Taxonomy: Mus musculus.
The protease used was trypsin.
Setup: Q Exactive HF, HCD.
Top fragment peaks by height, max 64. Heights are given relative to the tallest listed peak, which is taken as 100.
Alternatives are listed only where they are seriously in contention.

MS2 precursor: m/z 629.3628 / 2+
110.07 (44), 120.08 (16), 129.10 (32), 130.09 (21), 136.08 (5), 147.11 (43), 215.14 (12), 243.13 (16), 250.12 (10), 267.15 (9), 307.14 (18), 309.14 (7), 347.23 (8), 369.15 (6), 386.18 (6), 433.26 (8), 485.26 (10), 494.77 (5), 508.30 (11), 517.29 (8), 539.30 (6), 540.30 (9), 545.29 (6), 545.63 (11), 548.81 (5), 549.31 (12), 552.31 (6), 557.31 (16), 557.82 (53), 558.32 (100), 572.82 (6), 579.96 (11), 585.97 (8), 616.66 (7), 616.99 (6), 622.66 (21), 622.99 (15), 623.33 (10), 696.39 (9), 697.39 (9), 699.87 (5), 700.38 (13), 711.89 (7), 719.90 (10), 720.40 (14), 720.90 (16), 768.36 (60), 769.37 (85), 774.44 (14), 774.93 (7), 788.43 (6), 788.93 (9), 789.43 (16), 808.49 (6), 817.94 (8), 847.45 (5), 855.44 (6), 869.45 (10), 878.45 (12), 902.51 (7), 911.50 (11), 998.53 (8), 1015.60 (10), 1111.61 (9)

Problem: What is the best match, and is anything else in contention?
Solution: LELQGRVDSLK 99%

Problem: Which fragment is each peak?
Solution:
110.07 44 ?
120.08 16 ?
129.10 32 y1-H2O
130.09 21 y1-NH3
136.08 5 ?
147.11 43 y1
215.14 12 a2
243.13 16 b2
250.12 10 ?
267.15 9 ?
307.14 18 ?
309.14 7 ?
347.23 8 y3
369.15 6 ?
386.18 6 ?
433.26 8 ?
485.26 10 ?
494.77 5 ?
508.30 11 y9²⁺
517.29 8 ?
539.30 6 ?
540.30 9 ?
545.29 6 ?
545.63 11 ?
548.81 5 ?
549.31 12 ?
552.31 6 ?
557.31 16 ?
557.82 53 ?
558.32 100 ?
572.82 6 y10²⁺
579.96 11 ?
585.97 8 ?
616.66 7 ?
616.99 6 ?
622.66 21 ?
622.99 15 ?
623.33 10 ?
696.39 9 ?
697.39 9 b6
699.87 5 ?
700.38 13 ?
711.89 7 ?
719.90 10 ?
720.40 14 ?
720.90 16 ?
768.36 60 ?
769.37 85 ?
774.44 14 y7
774.93 7 ?
788.43 6 ?
788.93 9 ?
789.43 16 ?
808.49 6 ?
817.94 8 ?
847.45 5 ?
855.44 6 ?
869.45 10 ?
878.45 12 ?
902.51 7 y8
911.50 11 b8
998.53 8 b9
1015.60 10 y9
1111.61 9 b10

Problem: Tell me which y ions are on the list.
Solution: y1, y3, y7, y8, y9 and y10.

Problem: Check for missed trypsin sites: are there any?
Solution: Cleavage did not occur after R6; the total is 1.

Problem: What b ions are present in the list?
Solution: b2, b6, b8, b9 and b10.

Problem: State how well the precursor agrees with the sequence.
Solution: The theoretical value, m/z 629.3617, yields a relative error of +1.7 ppm.